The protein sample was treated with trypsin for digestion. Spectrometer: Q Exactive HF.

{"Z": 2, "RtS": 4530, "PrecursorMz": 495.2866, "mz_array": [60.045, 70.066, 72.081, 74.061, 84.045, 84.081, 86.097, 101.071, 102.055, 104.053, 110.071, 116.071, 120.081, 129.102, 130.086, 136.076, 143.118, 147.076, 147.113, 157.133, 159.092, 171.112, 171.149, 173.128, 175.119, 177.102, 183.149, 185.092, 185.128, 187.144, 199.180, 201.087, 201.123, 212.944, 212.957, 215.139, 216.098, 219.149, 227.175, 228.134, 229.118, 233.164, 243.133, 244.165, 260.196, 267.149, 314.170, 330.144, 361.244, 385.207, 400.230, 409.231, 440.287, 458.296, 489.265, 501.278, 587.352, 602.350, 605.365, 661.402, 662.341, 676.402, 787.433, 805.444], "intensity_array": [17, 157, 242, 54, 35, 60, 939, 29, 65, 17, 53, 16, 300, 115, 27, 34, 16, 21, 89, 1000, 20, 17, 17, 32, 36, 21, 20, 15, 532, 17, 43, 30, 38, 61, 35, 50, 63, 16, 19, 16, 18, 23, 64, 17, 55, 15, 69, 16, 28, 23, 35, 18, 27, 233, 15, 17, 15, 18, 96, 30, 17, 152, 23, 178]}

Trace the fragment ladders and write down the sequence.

For precursor m/z 495.2866 and charge 2+: neutral mass 988.559 Da.

y fragments, read from the C-terminus, starting with one water and one proton (19.018):
y1 147.113: +128.095 = K
y2 260.196: +113.083 = L/I
y3 361.244: +101.048 = T
y4 458.296: +97.052 = P
y5 605.365: +147.069 = F
y6 676.402: +71.037 = A
y7 805.444: +129.042 = E
Remainder from the last y ion to MH+: 184.12 = a gap that could be A + L/I

Take a proton (1.007) as the start and read the b series from the N-terminus:
b2 185.128: +184.121 = a gap that could be A + L/I
b3 314.170: +129.042 = E
b4 385.207: +71.037 = A

Reading, N- to C-terminus: <184.121>EAFPTLK (unresolved stretches are given as masses). Each L may be isoleucine.

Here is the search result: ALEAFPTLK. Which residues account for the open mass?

- AL: calculated 184.121, observed 184.121
Total: 988.559 Da calculated, 988.559 Da from the precursor.

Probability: 99%
Fragment assignments:
147.113: y1
260.196: y2
361.244: y3
458.296: y4
605.365: y5
676.402: y6
805.444: y7
185.128: b2
314.170: b3
385.207: b4
129.102: y1-H2O
130.086: y1-NH3
440.287: y4-H2O
587.352: y5-H2O
787.433: y7-H2O
157.133: a2
187.144: internal TL-CO
201.087: internal EA
215.139: internal TL
243.133: internal LE
70.066: immonium P
74.061: immonium T
84.045: immonium E-H2O
84.081: immonium K-NH3
86.097: immonium L/I
102.055: immonium E
120.081: immonium F